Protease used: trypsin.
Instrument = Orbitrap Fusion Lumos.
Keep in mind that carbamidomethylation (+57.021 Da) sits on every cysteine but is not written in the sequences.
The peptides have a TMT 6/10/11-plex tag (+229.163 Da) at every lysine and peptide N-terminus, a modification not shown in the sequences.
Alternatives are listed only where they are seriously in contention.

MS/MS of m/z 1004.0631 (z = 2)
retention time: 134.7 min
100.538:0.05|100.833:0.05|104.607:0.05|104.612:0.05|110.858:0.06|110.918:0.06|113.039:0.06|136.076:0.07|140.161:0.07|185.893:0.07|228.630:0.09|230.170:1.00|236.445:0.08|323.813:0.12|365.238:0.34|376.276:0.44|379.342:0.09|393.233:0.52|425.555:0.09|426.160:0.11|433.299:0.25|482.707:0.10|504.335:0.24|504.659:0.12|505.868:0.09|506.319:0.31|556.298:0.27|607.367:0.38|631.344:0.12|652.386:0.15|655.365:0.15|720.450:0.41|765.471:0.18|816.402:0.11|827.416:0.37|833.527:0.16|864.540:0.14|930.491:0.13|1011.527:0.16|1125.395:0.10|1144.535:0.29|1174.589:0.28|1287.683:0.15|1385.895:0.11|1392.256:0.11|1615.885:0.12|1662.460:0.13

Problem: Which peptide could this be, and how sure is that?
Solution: YITLIYTNYEAGK - 99%

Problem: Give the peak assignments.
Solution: 136.076 imm. Y | 230.170 intact tag | 365.238 a_1 | 376.276 y_1 | 393.233 b_1 | 433.299 y_2 | 504.335 y_3 | 506.319 b_2 | 607.367 b_3 | 720.450 b_4 | 833.527 b_5 | 1011.527 y_7 | 1174.589 y_8 | 1287.683 y_9
Likely interfering peptide: YYVGDTTDVLFEK (2+, m/z 1004.54): 556.298 b_2 | 652.386 y_3 | 655.365 b_3 | 765.471 y_4 | 827.416 b_5 | 864.540 y_5 | 1144.535 b_8